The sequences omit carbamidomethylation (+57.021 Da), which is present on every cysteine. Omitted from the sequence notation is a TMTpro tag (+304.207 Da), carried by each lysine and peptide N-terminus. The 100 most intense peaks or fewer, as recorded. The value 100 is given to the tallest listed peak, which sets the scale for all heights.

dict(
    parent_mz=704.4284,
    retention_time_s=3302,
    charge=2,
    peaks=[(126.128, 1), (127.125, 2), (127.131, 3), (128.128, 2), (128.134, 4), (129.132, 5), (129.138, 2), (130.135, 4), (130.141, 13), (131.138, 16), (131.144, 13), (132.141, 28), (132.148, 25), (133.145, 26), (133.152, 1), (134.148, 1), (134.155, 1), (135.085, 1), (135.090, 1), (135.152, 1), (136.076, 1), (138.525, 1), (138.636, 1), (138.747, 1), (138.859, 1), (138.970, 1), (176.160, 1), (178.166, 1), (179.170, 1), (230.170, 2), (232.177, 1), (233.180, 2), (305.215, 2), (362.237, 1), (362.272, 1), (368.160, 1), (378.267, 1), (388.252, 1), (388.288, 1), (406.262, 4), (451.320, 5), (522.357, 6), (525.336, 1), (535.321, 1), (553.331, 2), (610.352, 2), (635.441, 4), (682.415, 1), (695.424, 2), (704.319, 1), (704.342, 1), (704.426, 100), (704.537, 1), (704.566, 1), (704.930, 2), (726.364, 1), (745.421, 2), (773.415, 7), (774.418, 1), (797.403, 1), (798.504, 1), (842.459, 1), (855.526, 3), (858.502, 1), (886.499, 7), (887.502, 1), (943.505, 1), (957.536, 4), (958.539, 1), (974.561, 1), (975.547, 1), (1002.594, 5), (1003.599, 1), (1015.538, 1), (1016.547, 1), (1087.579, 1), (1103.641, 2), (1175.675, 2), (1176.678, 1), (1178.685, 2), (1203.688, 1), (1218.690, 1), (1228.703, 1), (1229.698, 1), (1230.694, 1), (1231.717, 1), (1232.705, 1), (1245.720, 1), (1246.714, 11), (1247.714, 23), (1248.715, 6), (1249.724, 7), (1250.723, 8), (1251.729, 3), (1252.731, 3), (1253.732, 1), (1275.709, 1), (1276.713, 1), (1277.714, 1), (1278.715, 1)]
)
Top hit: TFGYIAK
Assignment confidence: 0.99
Next best: none close
Mods: only the fixed ones
Precursor mass error: +0.3 ppm
Explained intensity: 77%
Protein match: Splicing factor 3B subunit 1 (Sf3b1, Q99NB9)
Position in protein: 1080-1086
Precursor neutral mass: 1406.842 Da
Annotated peaks:
451.320  y1
522.357  y2
635.441  y3
798.504  y4
855.526  y5
1002.594  y6
406.262  b1
553.331  b2
610.352  b3
773.415  b4
886.499  b5
957.536  b6
535.321  b2-18
378.267  a1
525.336  a2
745.421  a4
858.502  a5
695.424  precursor-18(2+)
704.426  precursor(2+)
368.160  int(FGY)
136.076  immonium Y
305.215  intact tag
126.128  reporter
127.125  reporter
127.131  reporter
128.128  reporter
128.134  reporter
129.132  reporter
129.138  reporter
130.135  reporter
130.141  reporter
131.138  reporter
131.144  reporter
132.141  reporter
132.148  reporter
133.145  reporter
133.152  reporter
134.148  reporter
134.155  reporter
135.152  reporter
704.930  precursor(2+) 13C
774.418  b4 13C
887.502  b5 13C
958.539  b6 13C
1003.599  y6 13C

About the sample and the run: The material is from Mus musculus. The sample: extract: streptavidin-enriched biotinylated proteins; fraction: fraction 10. The peptides come from proteins digested with trypsin. The fragments were produced by HCD.